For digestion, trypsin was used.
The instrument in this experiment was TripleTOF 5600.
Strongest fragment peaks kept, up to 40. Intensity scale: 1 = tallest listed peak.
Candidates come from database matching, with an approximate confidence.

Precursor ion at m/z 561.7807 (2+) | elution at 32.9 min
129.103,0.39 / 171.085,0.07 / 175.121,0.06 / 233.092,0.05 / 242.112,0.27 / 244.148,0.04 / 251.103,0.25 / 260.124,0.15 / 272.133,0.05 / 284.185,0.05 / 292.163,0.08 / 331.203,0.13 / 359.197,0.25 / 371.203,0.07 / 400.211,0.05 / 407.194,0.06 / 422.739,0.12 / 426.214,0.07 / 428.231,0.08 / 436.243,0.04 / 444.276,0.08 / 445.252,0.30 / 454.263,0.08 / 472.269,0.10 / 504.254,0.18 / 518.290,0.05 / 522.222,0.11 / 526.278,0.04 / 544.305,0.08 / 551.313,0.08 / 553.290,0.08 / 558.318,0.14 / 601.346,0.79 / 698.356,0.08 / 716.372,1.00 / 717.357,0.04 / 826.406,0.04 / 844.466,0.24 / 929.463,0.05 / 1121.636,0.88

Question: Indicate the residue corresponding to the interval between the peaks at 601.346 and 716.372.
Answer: The distance between the peaks is 115.026, which fits the residue mass of aspartate (D), 115.027.

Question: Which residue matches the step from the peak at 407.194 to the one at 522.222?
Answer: The gap comes to 115.028. The residue that fits is aspartate (D), residue mass 115.027.

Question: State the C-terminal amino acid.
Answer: R = arginine.

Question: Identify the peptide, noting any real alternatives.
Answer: DYKDGVGNVR
Posterior probability: 99%
Lower-ranked matches: -

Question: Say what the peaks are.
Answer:
y1 175.12
a2 251.10
y3-NH3 371.20
b3 407.19
y8++ 422.74
y4-NH3 428.23
y4 445.25
b4 522.22
y6 601.35
y7-H2O 698.36
y7 716.37
y8 844.47

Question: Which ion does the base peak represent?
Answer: m/z 716.372, ion y7, the last 7 residues (DGVGNVR), charge 1+.

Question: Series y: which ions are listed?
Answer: y1, y4, y6, y7 and y8.

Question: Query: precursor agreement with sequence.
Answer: Expected m/z 561.7805; deviation +0.3 ppm.